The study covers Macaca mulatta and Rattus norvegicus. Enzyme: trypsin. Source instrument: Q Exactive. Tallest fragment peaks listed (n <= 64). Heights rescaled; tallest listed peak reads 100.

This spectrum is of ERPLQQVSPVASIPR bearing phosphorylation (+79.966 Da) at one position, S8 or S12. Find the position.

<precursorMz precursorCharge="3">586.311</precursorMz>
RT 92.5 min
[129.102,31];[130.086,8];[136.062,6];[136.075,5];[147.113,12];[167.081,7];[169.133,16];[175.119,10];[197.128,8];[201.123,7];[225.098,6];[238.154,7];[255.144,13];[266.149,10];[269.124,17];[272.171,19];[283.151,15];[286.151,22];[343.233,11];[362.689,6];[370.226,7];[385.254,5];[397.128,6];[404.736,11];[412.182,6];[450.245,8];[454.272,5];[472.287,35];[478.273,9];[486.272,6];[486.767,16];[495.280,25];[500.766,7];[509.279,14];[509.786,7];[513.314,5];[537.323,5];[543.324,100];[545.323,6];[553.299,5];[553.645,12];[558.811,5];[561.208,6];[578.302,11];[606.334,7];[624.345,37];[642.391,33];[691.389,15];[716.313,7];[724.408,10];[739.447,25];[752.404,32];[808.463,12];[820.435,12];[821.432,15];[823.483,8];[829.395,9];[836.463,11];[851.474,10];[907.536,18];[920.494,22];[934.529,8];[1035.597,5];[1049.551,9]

Answer: S8 (ERPLQQVS[Phospho]PVASIPR). S8 accounts for y4 at 472.287, y5 at 543.324 and y6 at 642.391, which S12 cannot do.

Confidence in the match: 99%
What each peak is: int PV-CO 169.133, y1 175.119, int PV 197.128, int SI 201.123, y2-NH3 255.144, b2-NH3 269.124, y2 272.171, b2 286.151, y7++ 370.226, y3 385.254, y8-H3PO4++ 404.736, y4-H2O 454.272, y4 472.287, b4-H2O 478.273, b9-H3PO4++ 509.279, y5 543.324, precursor-H3PO4+++ 553.645, b10-H3PO4++ 558.811, b5-H2O 606.334, b5 624.345, y6 642.391, a6 724.408, y7 739.447, b6 752.404, y8-H3PO4 808.463, a7 823.483, b7 851.474, y9-H3PO4 907.536, b8-H3PO4 920.494, y10-H3PO4 1035.597